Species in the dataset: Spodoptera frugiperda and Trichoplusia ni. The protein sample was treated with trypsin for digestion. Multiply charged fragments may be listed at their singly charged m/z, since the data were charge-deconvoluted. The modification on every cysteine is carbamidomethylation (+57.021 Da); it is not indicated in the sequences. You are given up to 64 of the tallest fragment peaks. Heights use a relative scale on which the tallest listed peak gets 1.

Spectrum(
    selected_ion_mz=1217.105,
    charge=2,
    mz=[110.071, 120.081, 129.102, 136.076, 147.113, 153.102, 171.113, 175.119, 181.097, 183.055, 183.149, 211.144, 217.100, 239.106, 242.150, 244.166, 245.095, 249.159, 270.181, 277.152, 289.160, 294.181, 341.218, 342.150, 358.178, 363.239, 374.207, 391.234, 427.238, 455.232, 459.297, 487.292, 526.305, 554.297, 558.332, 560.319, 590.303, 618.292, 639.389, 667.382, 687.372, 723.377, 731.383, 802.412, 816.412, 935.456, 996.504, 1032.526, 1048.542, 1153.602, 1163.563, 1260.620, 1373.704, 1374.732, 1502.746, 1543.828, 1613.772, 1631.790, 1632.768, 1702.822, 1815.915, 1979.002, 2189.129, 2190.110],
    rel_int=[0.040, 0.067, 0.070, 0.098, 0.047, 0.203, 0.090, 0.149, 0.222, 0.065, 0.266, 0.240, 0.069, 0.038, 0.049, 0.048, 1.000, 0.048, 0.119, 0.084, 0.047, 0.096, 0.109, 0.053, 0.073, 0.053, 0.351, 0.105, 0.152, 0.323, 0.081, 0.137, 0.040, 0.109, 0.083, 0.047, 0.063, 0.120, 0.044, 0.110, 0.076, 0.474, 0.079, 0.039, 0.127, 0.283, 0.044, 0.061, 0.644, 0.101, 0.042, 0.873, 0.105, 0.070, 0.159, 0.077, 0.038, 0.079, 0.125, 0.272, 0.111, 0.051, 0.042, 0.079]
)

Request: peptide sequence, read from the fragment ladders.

The precursor at m/z 1217.105 with charge 2+ has a neutral mass of 2432.195 Da.

Reading the y ions from the C-terminus, with water plus a proton (19.018) as the start:
y1 175.119: +156.101 = R
y2 289.160: +114.041 = N
y 560.319: +271.159 = a stretch of undetermined residues
y 723.377: +163.058 = Y
y 935.456: +212.079 = perhaps D + P (order unknown)
y 1048.542: +113.086 = L/I
y 1163.563: +115.021 = D
y 1260.620: +97.057 = P
y 1373.704: +113.084 = L/I
y 1502.746: +129.042 = E
y 1631.790: +129.044 = E
y 1702.822: +71.032 = A
y 1815.915: +113.093 = L/I
y 2189.129: +373.214 = a stretch of undetermined residues
Gap between the last y ion and the whole peptide (MH+): 244.07 = perhaps D + E, or M(+15.99) + P (order unknown)

b ions, from the N-terminus, starting at a proton (1.007):
b2 245.095: +244.088 = perhaps D + E, or M(+15.99) + P (order unknown)
b3 342.150: +97.055 = P
b4 455.232: +113.082 = L/I
b5 618.292: +163.060 = Y
b6 731.383: +113.091 = L/I
b7 802.412: +71.029 = A

These steps get as far as [244.088]PLYLAEELPDL[212.079]Y[271.159]NR, leaving the gaps open. Leu and Ile weigh the same, so both are written L.

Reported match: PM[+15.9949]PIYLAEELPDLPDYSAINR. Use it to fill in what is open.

244.088 Da is PM[+15.9949], whose residues add up to 244.088.
212.079 Da is PD, whose residues add up to 212.080.
271.159 Da is SAI, whose residues add up to 271.153.
Its calculated mass is 2432.193 Da, and the precursor gives 2432.195.

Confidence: 0.98
Ions assigned: 136.076 (imm(Y)); 175.119 (y1); 181.097 (b2-CH4SO); 183.149 (internal PI-CO); 211.144 (internal PI); 217.100 (a2); 245.095 (b2); 289.160 (y2); 342.150 (b3); 358.178 (internal M[+15.9949]PI); 374.207 (internal PIY); 391.234 (b4-CH4SO); 427.238 (a4); 455.232 (b4); 487.292 (internal PIYL); 554.297 (b5-CH4SO); 558.332 (internal PIYLA); 560.319 (y5); 590.303 (a5); 618.292 (b5); 667.382 (b6-CH4SO); 687.372 (internal PIYLAE); 723.377 (y6); 731.383 (b6); 802.412 (b7); 816.412 (y14++); 935.456 (y8); 996.504 (b9-CH4SO); 1048.542 (y9); 1163.563 (y10); 1260.620 (y11); 1373.704 (y12); 1502.746 (y13); 1613.772 (y14-H2O); 1631.790 (y14); 1702.822 (y15); 1815.915 (y16); 1979.002 (y17); 2189.129 (y19)